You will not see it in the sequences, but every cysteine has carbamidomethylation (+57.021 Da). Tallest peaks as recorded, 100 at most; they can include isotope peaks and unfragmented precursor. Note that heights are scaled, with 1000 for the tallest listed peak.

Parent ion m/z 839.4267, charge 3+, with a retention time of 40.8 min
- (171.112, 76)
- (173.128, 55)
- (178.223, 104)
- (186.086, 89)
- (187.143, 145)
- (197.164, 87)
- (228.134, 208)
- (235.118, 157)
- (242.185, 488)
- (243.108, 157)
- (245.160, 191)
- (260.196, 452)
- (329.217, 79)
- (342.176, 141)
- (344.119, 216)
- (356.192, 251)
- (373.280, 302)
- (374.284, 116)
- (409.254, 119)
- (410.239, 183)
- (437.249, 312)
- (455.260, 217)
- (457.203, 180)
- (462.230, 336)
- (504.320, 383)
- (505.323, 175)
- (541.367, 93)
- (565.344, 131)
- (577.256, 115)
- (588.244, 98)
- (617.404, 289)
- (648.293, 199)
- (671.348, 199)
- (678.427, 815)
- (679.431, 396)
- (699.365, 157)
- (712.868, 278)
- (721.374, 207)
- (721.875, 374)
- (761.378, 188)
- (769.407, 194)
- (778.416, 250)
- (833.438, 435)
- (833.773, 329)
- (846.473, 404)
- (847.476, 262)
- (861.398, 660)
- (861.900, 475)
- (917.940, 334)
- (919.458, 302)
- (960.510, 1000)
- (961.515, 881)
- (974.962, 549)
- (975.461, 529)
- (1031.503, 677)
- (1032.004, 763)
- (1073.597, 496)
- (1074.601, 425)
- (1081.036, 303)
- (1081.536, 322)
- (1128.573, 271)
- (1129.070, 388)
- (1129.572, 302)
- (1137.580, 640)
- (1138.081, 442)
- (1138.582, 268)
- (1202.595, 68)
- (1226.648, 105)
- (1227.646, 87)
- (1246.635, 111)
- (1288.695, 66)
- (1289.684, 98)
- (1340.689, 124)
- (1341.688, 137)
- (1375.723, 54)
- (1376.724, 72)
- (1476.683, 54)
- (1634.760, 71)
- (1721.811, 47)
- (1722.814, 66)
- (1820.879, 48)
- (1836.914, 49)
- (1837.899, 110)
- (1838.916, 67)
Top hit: LGGQVLNLSGTDDASKQALADASER - secure
Modifications: none | Elemental formula: C103H174N32O41 | Matched intensity: 36% | Backbone bonds with an ion: 14 of 24 | Observed mass: 2515.258 Da | Residues the ladder does not order: L1-G2, G10-T11, A14-A18, A22-R25
Marked peaks: y4 (462.230) | y5 +D (577.256) | y6 +A (648.293) | y7 +L (761.378) | y12 (1246.635) | y14 +DD (1476.683) | y16 +GT (1634.760) | y17^2 +S (861.398) | y18^2 +L (917.940) | y19^2 +N (974.962) | y20^2 +L (1031.503) | y21^2 +V (1081.036) | b2 +LG (171.112) | b3 +G (228.134) | b4 +Q (356.192) | b5 +V (455.260) | b5-H2O (437.249) | b12-H2O (1137.580) | int. GGQ (243.108) | int. GGQV (342.176) | y17^2 M+1 (861.900) | y19^2 M+1 (975.461) | y20^2 M+1 (1032.004) | y21^2 M+1 (1081.536) | b12-H2O M+1 (1138.582)

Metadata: Sample from Mycolicibacterium smegmatis. Sample details: material: cells; genotype: wild type (untagged); time: stationary phase (24 h); medium: Middlebrook 7H9 with 0.2% glycerol and 0.05% Tween 80; extract: anti-FLAG immunoprecipitation eluate. Protease: trypsin. Fragment spectra were generated by HCD and measured on Orbitrap Fusion Lumos.